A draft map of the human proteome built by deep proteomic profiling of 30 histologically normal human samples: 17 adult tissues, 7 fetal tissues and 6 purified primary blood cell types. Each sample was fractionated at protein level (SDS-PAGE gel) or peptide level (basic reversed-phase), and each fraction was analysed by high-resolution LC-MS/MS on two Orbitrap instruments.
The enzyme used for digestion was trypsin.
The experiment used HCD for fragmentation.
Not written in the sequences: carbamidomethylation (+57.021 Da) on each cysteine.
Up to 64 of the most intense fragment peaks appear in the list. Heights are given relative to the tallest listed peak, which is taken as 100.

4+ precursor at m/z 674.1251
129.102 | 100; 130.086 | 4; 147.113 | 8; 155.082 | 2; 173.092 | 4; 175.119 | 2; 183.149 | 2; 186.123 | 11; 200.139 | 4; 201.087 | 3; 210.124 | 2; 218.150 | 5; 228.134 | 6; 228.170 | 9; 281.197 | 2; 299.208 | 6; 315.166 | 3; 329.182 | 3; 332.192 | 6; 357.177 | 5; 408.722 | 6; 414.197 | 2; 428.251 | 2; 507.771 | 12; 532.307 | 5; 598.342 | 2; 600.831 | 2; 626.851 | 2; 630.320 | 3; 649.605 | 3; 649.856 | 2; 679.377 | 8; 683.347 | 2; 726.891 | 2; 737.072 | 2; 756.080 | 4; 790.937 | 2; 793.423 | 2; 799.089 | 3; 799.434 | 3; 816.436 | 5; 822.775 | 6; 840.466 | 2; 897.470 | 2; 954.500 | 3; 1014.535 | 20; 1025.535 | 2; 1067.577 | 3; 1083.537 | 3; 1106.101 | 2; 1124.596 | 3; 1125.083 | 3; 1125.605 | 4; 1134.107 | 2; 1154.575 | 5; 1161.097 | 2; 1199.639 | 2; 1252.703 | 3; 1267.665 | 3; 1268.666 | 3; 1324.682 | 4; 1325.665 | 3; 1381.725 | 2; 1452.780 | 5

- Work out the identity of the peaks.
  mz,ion
129.10,y1-H2O
1014.54,y9
507.77,y9++
186.12,GK internal
228.17,b2
679.38,y6
147.11,y1
822.78,y24+++
299.21,b3
332.19,y3
408.72,y7++
532.31,y5
218.15,y2
816.44,y7
200.14,y2-H2O
173.09,AE-CO internal
130.09,y1-NH3
756.08,y22+++
1125.61,y10-NH3
1252.70,b13
799.43,y15++
799.09,y23+++
201.09,AE internal
329.18,KAE internal
315.17,y3-NH3
155.08,GP internal
1199.64,y11
683.35,PTHFTV internal
281.20,b3-H2O
428.25,b4
626.85,b13++
737.07,y21+++
840.47,b17++

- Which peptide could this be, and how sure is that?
  VKAEGPGLSRTGVELGKPTHFTVNAK
Chance of being right: 99%

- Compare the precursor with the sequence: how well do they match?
  Referenced to the computed m/z of 674.1238, the error is +1.9 ppm.